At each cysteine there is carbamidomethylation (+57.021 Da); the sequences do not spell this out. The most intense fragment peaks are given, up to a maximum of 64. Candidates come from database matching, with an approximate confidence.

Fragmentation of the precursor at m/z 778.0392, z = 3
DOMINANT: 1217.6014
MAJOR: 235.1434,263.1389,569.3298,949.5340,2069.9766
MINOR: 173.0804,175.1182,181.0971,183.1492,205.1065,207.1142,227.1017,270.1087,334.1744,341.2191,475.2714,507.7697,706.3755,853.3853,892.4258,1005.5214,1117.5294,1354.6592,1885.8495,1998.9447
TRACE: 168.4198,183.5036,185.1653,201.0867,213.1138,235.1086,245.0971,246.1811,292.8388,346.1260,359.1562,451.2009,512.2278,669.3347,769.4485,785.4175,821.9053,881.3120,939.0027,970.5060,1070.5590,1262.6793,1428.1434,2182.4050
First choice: VYALDETWHPDLGEPFGVMR
How sure: 0.90
Explained intensity: 58% | Cleavages seen: 9 of 19 | Source protein: Chordin (CHRD, Q9H2X0) | Residues: 57-76 | Organism: Homo sapiens | Stretches of unproven order: V1-Y2, D5-W8, P10-D11, G13-E14, P15-M19
Peak identities:
mz,ion
175.1182,y1
706.3755,y6
892.4258,y8
1005.5214,y9
1217.6014,y11
1354.6592,y12
1885.8495,y16
1998.9447,y17
2069.9766,y18
263.1389,b2
334.1744,b3
853.3853,b15-H2O++
235.1434,a2
207.1142,int. YA-CO
227.1017,int. EP
235.1086,int. YA
346.1260,int. DET

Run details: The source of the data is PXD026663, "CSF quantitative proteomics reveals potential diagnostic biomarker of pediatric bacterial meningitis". Sample origin: Homo sapiens. Peptides were generated by digestion with trypsin. The experiment used Q Exactive as its mass spectrometer. Peaks come from MaxQuant's processed lists, in which most multiply charged fragments are given as 1+.